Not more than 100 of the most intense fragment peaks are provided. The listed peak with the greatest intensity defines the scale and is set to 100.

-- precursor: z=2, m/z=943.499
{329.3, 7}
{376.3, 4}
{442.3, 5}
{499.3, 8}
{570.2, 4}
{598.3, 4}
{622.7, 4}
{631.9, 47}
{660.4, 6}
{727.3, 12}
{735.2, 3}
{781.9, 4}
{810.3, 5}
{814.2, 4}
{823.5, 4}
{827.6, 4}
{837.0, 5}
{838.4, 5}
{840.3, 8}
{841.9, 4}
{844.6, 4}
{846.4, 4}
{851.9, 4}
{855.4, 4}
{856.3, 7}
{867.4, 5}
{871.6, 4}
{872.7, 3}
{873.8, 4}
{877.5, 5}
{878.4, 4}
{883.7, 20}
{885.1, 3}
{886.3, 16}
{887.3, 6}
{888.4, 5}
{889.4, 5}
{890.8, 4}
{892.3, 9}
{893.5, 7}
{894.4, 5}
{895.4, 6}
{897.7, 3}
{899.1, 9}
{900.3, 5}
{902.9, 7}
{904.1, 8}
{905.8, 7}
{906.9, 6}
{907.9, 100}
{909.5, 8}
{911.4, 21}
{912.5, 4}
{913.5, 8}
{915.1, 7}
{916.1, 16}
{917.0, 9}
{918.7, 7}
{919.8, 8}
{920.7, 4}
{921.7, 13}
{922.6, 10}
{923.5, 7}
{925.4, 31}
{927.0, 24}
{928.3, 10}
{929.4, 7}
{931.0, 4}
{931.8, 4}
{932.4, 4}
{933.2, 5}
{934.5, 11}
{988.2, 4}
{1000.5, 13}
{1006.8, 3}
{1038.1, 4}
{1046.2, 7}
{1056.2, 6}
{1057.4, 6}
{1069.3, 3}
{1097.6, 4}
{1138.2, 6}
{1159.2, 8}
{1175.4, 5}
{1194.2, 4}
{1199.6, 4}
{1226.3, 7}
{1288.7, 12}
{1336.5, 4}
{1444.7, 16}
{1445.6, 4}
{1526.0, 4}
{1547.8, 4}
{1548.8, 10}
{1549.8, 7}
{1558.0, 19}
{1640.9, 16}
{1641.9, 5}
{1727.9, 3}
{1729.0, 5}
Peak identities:
- b1, 329.3
- b2, 442.3
- b3, 499.3
- a4, 570.2
- b4, 598.3
- y6, 660.4
- b5, 727.3
- b6, 840.3
- y8, 886.3
- y8 13C, 887.3
- p-18^2, 934.5
- b7, 1000.5
- y9, 1046.2
- b8, 1097.6
- y10, 1159.2
- y11, 1288.7
- y13, 1444.7
- y13 13C, 1445.6
- b13, 1640.9
- b13 13C, 1641.9
Candidate: (tmt)-VIGVELC(cam)PEAVEDAR (0.99)
PTMs: a TMT 6/10/11-plex tag on the N-terminus and carbamidomethylation on C7 | Molecular formula: C78[13C]4H137N20[15N]O27S | Matched intensity: 20% | Bond coverage: 10 of 14 | Protein's organism: Homo sapiens | Precursor neutral mass: 1884.983 Da | Stretches of unproven order: A10-D13, A14-R15

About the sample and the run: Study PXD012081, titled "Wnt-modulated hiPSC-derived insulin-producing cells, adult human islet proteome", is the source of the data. The sample material stems from Homo sapiens. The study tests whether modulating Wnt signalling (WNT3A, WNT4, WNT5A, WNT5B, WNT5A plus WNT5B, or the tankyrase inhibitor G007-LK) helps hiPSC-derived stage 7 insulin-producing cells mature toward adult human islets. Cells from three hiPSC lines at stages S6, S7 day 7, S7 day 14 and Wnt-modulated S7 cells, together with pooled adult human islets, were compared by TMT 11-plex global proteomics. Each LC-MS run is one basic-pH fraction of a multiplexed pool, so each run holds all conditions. Sample details: run type: fraction series; material: hiPSC-derived pancreatic endocrine cells and adult pancreatic islets (mixed in TMT pool); extract: basic pH reversed-phase peptide fraction. Protease used: trypsin. The mass spectrometer used was Orbitrap Fusion, with CID as the fragmentation method. Fragment m/z values are accurate only to about 0.5.